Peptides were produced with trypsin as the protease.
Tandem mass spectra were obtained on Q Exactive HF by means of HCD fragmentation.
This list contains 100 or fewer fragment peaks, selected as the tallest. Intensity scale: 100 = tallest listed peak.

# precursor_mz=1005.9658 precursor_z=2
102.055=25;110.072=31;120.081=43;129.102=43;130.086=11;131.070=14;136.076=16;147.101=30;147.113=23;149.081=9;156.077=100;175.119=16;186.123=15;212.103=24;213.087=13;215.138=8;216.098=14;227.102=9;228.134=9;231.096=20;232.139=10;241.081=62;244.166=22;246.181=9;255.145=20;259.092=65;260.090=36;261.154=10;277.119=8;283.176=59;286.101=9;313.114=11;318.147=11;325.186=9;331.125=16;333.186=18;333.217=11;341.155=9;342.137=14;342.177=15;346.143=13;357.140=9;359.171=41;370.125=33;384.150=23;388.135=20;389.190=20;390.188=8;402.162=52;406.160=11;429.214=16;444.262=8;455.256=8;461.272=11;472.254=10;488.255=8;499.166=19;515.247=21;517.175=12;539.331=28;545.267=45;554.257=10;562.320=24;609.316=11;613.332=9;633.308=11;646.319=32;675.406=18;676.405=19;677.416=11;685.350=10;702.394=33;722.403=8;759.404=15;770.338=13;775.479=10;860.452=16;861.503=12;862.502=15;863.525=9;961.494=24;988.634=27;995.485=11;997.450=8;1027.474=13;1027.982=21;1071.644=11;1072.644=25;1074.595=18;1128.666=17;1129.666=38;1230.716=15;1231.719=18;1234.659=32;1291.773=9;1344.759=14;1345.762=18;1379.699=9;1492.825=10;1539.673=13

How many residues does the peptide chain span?
Number of residues: 17.

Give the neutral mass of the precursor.
M = (m/z − 1.00728) × 2 = 2009.917 Da.

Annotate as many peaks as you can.
156.077  y1
255.145  y2
342.177  y3
455.256  y4
685.350  y6
1539.673  y13
770.338  y13 2+
212.103  b2
359.171  b3
472.254  b4
609.316  b5
722.403  b6
444.262  a4
997.450  parent-NH3 2+
102.055  imm(E)
110.072  imm(H)
120.081  imm(F)

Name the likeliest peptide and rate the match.
NPFIHLDDDC(+57.02)VTELSVH
Certainty: 99%

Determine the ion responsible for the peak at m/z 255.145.
Peak at m/z 255.145, assigned y2: the last 2 residues (VH), charge 1+.